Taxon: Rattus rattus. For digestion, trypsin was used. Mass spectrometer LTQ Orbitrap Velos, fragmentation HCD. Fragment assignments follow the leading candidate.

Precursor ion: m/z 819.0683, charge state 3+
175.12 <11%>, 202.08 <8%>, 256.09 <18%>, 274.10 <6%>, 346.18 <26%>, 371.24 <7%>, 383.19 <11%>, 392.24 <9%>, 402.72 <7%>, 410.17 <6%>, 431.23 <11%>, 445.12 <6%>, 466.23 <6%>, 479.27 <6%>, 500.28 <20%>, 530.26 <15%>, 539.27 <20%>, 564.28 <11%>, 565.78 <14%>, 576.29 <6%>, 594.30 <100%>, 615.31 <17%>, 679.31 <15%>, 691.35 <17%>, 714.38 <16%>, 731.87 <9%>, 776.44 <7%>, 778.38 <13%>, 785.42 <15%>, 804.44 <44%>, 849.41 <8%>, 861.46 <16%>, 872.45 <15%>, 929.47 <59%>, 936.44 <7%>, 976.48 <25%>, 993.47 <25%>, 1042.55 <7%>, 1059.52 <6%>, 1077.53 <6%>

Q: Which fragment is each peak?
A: 175.12 = y1, 564.28 = y4, 679.31 = y5, 778.38 = y6, 849.41 = y7, 936.44 = y8, 993.47 = y9, 392.24 = b1, 479.27 = b2, 594.30 = b3, 691.35 = b4, 804.44 = b5, 861.46 = b6, 976.48 = b7, 1077.53 = b8, 371.24 = y3-CH4SO, 500.28 = y4-CH4SO, 615.31 = y5-CH4SO, 714.38 = y6-CH4SO, 785.42 = y7-CH4SO, 872.45 = y8-CH4SO, 929.47 = y9-CH4SO, 1042.55 = y10-CH4SO, 576.29 = b3-H2O, 1059.52 = b8-H2O, 776.44 = a5, 202.08 = int. SN, 256.09 = int. GDT-H2O, 274.10 = int. GDT, 383.19 = int. DPLG

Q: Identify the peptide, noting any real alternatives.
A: [iTRAQ8plex]-SSDPLGDTASNLGSAVDELM[Oxidation]R (prob. 0.99)

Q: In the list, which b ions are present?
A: b1, b2, b3, b4, b5, b6, b7 and b8.